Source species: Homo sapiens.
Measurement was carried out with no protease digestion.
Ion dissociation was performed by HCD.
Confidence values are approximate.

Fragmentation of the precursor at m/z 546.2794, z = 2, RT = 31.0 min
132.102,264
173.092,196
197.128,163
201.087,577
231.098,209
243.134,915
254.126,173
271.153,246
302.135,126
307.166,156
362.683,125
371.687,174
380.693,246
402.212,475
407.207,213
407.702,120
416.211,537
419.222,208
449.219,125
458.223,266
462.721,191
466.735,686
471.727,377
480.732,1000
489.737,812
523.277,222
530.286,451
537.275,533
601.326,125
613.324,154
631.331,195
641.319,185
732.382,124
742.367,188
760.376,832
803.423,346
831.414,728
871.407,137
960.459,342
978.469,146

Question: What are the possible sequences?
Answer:
- NRMKTEAEL	very high

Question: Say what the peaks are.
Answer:
- 132.10: y1
- 173.09: int EA-CO
- 201.09: int EA
- 231.10: int TE
- 243.13: y2-H2O
- 254.13: b2-NH3
- 271.15: b2
- 302.14: int TEA
- 307.17: b5-H2O 2+
- 371.69: b6-H2O 2+
- 380.69: b6 2+
- 407.21: b7-H2O 2+
- 407.70: b7-NH3 2+
- 416.21: b7 2+
- 471.73: b8-H2O 2+
- 480.73: b8 2+
- 530.29: b4
- 537.28: precursor-H2O 2+
- 613.32: b5-H2O
- 631.33: b5
- 732.38: a6
- 742.37: b6-H2O
- 760.38: b6
- 803.42: a7
- 831.41: b7
- 960.46: b8

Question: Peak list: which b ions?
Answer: b2, b4, b5, b6, b7 and b8.

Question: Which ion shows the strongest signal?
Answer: The peak at m/z 480.732 belongs to b8 2+, i.e. the first 8 residues (NRMKTEAE), charge 2+.